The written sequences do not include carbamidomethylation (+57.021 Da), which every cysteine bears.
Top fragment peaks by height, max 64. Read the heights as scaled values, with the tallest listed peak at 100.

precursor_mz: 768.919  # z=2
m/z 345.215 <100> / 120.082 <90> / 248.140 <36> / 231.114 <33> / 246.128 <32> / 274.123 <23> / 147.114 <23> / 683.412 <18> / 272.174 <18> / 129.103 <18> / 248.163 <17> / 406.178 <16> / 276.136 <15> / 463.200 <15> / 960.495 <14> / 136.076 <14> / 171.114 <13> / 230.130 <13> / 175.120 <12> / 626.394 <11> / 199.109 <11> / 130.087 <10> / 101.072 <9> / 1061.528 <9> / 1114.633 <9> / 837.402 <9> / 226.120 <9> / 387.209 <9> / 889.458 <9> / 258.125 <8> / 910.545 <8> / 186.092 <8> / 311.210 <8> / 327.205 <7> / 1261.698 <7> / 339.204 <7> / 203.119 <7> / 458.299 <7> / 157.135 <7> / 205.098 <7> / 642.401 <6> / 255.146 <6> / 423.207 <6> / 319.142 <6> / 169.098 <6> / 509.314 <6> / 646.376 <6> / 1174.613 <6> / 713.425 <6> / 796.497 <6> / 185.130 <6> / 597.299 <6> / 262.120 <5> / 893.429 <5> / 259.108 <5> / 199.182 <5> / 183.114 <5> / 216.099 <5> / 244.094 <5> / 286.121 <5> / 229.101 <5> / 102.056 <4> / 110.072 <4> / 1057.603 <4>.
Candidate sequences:
- QFFGFNLGPAIPTK (confident)
Elemental formula: C75H109N17O18
Calculated monoisotopic mass: 1535.8136 Da
Matched intensity: 67%
Cleavages seen: 11 of 13
Protein: Uncharacterized protein (CAALFM_C700350CA, A0A1D8PQJ8)
Observed mass: 1535.823 Da
Explained peaks: a1 101.07 | F immonium 120.08 | y1-H2O 129.10 | y1-NH3 130.09 | y1 147.11 | int(AI-CO) 157.14 | int(PA) 169.10 | int(LG) 171.11 | int(AI) 185.13 | int(PT) 199.11 | int(FG) 205.10 | int(GPA) 226.12 | a2 248.14 | y2 248.16 | b2-H2O 258.13 | b2-NH3 259.11 | int(FN) 262.12 | b2 276.14 | int(GFN) 319.14 | y3-H2O 327.21 | int(LGPA) 339.20 | y3 345.22 | b3-NH3 406.18 | b3 423.21 | y4 458.30 | b4-NH3 463.20 | y6 626.39 | y7 683.41 | y8 796.50 | b7-NH3 837.40 | b8-H2O 893.43 | y9 910.55 | y10 1057.60 | b10-H2O 1061.53 | y11 1114.63 | b11-H2O 1174.61 | y12 1261.70
Likely co-fragmented peptide: CLIPMGITNENVANEFNIPR, charge 3, m/z 768.05; its peaks: y1 175.12 | y2 272.17 | b2 274.12 | b3 387.21 | y5 646.38 | y7 889.46 | y8 960.50

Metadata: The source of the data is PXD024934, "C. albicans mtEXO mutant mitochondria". The material is from Candida albicans. The sample: material: isolated mitochondria; extract: FASP trypsin digest. Proteins were subjected to digestion with trypsin. Note that the data were acquired on LTQ Orbitrap Elite with HCD fragmentation.